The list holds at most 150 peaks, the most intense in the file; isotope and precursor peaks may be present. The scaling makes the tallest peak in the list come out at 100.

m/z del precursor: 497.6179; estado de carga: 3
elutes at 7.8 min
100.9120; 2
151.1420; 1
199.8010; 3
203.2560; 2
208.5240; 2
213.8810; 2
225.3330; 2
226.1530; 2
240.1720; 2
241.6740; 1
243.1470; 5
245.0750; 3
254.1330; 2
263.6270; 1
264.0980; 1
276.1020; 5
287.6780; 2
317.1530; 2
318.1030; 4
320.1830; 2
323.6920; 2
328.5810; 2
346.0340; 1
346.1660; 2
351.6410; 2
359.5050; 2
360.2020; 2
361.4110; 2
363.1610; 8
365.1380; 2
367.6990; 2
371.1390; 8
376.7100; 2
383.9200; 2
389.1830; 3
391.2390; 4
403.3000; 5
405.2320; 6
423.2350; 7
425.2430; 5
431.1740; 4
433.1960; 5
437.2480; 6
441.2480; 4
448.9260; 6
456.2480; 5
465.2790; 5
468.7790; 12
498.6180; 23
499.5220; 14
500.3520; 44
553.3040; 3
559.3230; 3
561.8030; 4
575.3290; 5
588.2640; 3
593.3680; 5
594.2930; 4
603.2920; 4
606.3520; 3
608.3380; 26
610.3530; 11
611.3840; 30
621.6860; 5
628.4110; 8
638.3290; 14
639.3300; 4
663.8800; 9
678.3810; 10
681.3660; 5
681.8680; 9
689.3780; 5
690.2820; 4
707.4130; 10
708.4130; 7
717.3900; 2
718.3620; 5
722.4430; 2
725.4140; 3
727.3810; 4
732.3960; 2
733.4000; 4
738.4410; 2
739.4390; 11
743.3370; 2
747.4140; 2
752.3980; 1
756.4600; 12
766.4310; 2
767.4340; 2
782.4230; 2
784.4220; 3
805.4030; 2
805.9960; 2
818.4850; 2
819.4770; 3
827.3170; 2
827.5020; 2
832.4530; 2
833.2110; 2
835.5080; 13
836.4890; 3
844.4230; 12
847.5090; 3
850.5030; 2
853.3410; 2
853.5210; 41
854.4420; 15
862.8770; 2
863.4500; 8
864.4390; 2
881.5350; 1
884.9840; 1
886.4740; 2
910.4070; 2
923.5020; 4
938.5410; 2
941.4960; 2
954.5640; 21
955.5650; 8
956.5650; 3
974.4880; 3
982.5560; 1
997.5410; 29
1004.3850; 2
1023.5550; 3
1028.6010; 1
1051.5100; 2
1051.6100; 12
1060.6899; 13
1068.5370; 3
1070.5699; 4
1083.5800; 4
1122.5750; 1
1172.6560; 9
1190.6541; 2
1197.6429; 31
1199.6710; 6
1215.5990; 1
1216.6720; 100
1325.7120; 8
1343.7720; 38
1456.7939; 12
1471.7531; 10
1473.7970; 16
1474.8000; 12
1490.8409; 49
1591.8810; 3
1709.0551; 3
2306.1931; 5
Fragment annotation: 363.1610 int FNT, 403.3000 y3+, 405.2320 b3-H2O+, 423.2350 b3+, 468.7790 y8-H2O++, 500.3520 y4+, 608.3380 y10++, 611.3840 y5-NH3+, 628.4110 y5+, 638.3290 b5+, 639.3300 b5+ M+1, 663.8800 y11-NH3++, 707.4130 int PQQPKK, 708.4130 int PQQPKK M+1, 718.3620 b6-NH3+, 739.4390 y6-NH3+, 756.4600 y6+, 836.4890 y7-NH3+, 853.5210 y7+, 863.4500 b7+, 954.5640 y8+, 955.5650 y8+ M+1, 956.5650 y8+ M+2, 1343.7720 y11+, 1490.8409 parent+
Matches:
  FKFNTPQQPKKK | 0.99
Modifications: none
Molecular formula: C70H111N19O17
Monoisotopic mass: 1489.8405 Da
Precursor mass error: -5.8 ppm
Matched intensity: 37%
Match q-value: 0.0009
Protein's organism: Mus musculus

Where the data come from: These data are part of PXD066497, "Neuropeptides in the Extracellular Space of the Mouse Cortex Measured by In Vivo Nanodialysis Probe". This one is from Mus musculus. Neuropeptides in the extracellular space of mouse primary somatosensory cortex were sampled in vivo with a membrane-free silicon nanodialysis probe and analysed by LC-MS (DDA-PASEF discovery, PRM-PASEF targeted). Somatosensory cortex tissue extracts were analysed by DDA to build a spectral library and to compare peptides with local mRNA expression. Peptides analyzed as is, no protease digest. Acquisition was done on timsTOF Pro.